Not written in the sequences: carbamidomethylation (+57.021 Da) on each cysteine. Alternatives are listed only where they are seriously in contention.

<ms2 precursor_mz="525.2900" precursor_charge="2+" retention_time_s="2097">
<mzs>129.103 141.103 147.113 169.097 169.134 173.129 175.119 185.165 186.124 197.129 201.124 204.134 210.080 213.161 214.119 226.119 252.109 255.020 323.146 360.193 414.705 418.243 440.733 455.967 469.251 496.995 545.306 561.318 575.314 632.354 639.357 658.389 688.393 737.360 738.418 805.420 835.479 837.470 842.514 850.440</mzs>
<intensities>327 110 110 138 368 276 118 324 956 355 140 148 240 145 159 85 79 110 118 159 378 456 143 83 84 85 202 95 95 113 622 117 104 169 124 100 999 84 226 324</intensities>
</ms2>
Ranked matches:
1. N(+0.98)VPVIGGHAGK (prob. 75%)
2. NVPVIGGHAGK with an M+1 precursor (prob. 25%)
The 1 Da shift has two readings: isotope or deamidation.
Protein match: Malate dehydrogenase, mitochondrial (MDH2, P40926)
Residues: 193-203
Peak labels (top candidate):
129.10 → y1-H2O
147.11 → y1
186.12 → y2-H2O
204.13 → y2
252.11 → int(GGH)
323.15 → int(GGHA)
418.24 → y9 2+
469.25 → y5
561.32 → int(PVIGGH)
639.36 → y7
835.48 → y9

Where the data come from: The analysed material came from Homo sapiens. The data were collected using HCD fragmentation.